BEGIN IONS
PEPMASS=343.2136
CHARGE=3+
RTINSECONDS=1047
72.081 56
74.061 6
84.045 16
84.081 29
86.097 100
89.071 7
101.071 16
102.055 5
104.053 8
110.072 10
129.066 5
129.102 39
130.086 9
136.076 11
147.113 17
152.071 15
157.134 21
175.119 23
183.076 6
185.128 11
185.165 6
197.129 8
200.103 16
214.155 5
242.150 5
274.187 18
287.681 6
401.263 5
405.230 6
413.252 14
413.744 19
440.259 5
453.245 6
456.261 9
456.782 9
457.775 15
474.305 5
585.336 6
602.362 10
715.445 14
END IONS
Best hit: LAQIQQAKK (prob. 0.99)
Formula: C45H82N14O13; Calculated monoisotopic mass: 1026.6186 Da; Precursor error: +0.4 ppm; Intensity explained: 56%; Order taken from the database: Q6-K8
Assignments:
y1 147.11
y1^2 74.06
y4 474.31
y5 602.36
y6 715.45
y8^2 457.78
b2 185.13
y1-H2O 129.10
y1-NH3 130.09
y5-NH3 585.34
y7-NH3^2 413.74
a2 157.13
Imm-Q-NH3 84.05
Imm-K-NH3 84.08
Imm-L/I 86.10
Imm-Q 101.07

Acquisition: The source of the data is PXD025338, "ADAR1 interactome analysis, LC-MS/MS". Sample organism: Homo sapiens. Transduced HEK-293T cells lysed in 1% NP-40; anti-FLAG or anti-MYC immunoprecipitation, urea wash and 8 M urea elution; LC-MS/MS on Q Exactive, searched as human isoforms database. The sample: strain: HEK-293T; material: cells. Protein digestion was performed with trypsin. Fragment spectra were generated by HCD and measured on Q Exactive.